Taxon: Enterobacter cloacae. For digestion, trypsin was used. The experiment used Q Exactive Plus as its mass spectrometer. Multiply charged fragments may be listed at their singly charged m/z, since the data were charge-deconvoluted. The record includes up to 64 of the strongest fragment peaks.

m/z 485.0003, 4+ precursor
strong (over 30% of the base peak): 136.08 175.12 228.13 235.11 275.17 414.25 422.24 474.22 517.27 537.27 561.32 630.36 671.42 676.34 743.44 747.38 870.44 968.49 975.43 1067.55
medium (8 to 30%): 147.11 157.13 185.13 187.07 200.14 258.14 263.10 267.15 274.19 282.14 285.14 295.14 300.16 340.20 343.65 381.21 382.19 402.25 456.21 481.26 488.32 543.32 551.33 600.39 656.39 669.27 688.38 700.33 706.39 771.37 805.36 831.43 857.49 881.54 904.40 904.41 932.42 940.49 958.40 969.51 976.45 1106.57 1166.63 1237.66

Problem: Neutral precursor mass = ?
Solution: 1935.972 Da. Working: subtract the proton mass 1.00728 from the m/z, then multiply by 4.

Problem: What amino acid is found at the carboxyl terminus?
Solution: Lysine, i.e. K.

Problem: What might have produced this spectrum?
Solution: {"KESELPFHVVAYDFGAK": 0.99}

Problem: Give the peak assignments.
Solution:
y1: 147.11
y3: 275.17
y4: 422.24
y5: 537.27
y6: 700.33
y7: 771.37
y8: 870.44
y9: 969.51
y10: 1106.57
b2: 258.14
b4: 474.22
b7: 831.43
b8: 968.49
b9: 1067.55
b10: 1166.63
b11: 1237.66
y2-H2O: 200.14
b4-H2O: 456.21
a8: 940.49
PFH internal: 382.19
PFHV internal: 481.26
imm Y: 136.08

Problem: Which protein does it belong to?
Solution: Carbamoyl phosphate synthase small chain (carA, A0A330G6S4), residues 186 to 202 (shared; other genes: 1).

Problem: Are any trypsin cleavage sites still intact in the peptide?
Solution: The peptide has 1, after K1.

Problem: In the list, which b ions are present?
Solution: b2, b4, b7, b8, b9, b10 and b11.